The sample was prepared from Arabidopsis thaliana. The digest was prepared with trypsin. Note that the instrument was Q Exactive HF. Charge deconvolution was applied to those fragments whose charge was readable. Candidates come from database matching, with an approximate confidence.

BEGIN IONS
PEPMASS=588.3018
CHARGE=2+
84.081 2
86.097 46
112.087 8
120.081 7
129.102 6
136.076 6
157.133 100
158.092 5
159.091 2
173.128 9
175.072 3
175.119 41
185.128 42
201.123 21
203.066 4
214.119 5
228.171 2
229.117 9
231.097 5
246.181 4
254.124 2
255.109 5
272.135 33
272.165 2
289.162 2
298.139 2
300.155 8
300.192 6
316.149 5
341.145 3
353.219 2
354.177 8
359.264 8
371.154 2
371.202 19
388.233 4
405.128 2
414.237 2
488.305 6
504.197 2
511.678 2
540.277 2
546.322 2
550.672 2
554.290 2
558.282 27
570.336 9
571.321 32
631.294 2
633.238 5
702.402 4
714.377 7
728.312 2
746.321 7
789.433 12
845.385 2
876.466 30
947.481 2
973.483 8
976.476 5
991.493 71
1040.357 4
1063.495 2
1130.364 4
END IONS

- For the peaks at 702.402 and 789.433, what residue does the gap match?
  The two peaks differ by 87.031; this matches serine (S), residue mass 87.032.

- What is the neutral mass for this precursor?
  With 1.00728 as the proton mass, (m/z − 1.00728) × 2 = 1174.589 Da.

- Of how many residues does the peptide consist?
  Peptide length = 11 residues.

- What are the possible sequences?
  ALDSSDVELVK [90%]

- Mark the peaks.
  - immonium K-NH3, 84.081
- immonium L/I, 86.097
- y1-H2O, 129.102
- a2, 157.133
- internal-SS, 175.072
- b2, 185.128
- internal-LD-CO, 201.123
- internal-DS, 203.066
- y2-H2O, 228.171
- internal-LD, 229.117
- y2, 246.181
- internal-LDS-H2O, 298.139
- b3, 300.155
- internal-LDS, 316.149
- y3, 359.264
- internal-DSSD, 405.128
- y4, 488.305
- y6, 702.402
- y7, 789.433
- y8, 876.466
- y9-H2O, 973.483
- y9, 991.493